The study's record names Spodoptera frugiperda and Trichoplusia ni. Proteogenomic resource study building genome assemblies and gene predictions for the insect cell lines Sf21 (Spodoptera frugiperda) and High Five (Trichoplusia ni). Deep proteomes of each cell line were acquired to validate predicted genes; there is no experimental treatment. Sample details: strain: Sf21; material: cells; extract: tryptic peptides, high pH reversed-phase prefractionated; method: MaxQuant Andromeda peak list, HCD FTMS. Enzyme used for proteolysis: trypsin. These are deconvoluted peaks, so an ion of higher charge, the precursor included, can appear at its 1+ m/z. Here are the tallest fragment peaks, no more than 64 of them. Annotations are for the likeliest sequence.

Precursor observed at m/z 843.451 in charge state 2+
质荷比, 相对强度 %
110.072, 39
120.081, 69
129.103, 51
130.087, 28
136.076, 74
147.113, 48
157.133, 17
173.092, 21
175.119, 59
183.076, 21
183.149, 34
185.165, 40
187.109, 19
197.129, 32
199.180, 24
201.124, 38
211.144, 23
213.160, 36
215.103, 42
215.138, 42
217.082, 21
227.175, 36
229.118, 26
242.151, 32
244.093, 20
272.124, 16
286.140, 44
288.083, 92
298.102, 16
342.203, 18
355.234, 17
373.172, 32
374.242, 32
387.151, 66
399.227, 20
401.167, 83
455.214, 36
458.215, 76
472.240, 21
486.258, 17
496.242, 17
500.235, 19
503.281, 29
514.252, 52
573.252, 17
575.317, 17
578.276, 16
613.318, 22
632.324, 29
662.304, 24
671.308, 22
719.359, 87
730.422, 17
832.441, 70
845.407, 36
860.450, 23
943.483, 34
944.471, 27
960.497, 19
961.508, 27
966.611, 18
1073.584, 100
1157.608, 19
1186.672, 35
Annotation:
* 147.11 = y1
* 374.24 = y3
* 503.28 = y4
* 632.32 = y5
* 719.36 = y6
* 832.44 = y7
* 960.50 = y8
* 1073.58 = y9
* 1186.67 = y10
* 215.10 = b2
* 272.12 = b3
* 387.15 = b4
* 500.24 = b5
* 613.32 = b6
* 129.10 = y1-H2O
* 130.09 = y1-NH3
* 486.26 = y4-NH3
* 943.48 = y8-NH3
* 472.24 = y8-NH3^2+
* 187.11 = a2
* 286.14 = int GDL
* 288.08 = int DGD
* 342.20 = int DLL
* 355.23 = int LLQ
* 399.23 = int GDLL
* 401.17 = int DGDL
Possible peptides:
  VDGDLLLQISEENLK: near certain, 99%
Chemical formula: C73H124N18O27 | Theoretical neutral mass: 1684.8883 Da | Explained intensity: 47% | Stretches of unproven order: V1-D2, N13-L14